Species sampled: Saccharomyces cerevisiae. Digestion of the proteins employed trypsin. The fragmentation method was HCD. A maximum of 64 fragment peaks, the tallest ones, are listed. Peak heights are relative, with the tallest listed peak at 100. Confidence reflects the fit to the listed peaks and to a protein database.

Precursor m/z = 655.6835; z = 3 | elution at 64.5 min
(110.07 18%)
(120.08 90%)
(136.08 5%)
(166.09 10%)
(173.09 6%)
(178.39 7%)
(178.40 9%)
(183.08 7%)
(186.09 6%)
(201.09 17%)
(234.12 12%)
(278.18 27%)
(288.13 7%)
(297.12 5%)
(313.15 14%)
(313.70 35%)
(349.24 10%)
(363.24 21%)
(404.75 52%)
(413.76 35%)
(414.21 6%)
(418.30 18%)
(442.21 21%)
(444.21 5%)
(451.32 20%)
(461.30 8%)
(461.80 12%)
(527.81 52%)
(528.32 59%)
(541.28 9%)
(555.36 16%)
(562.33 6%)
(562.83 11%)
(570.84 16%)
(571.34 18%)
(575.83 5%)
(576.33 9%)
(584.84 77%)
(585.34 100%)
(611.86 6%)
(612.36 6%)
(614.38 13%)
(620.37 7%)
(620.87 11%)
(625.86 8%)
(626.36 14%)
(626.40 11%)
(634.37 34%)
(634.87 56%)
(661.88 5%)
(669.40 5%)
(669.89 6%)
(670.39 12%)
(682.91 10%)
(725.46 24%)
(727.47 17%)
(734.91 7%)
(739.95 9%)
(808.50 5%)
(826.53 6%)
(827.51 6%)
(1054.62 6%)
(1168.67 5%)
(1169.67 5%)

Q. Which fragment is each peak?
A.
166.09  y1 +F
313.15  y2 +F
418.30  b1 +(tmtpro)-L
555.36  b2 +H
278.18  b2^2+
626.40  b3 +A
313.70  b3^2+
725.46  b4 +V
363.24  b4^2+
413.76  b5^2+ +T
1054.62  b7 +ID
527.81  b7^2+
1168.67  b8 +N
584.84  b8^2+
634.37  b9^2+ +V
669.89  b10^2+ +A
808.50  b5-18
404.75  b5-18^2+
461.30  b6-18^2+
575.83  b8-18^2+
576.33  b8-17^2+
173.09  internal AE-28
183.08  internal AE-18
186.09  internal AN
201.09  internal AE
444.21  internal TIDN
110.07  Imm-H
120.08  Imm-F
528.32  b7^2+ isotope
585.34  b8^2+ isotope
1169.67  b8 isotope

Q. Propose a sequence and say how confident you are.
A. (tmtpro)-LHAVTIDNVAEANFF, probability 99%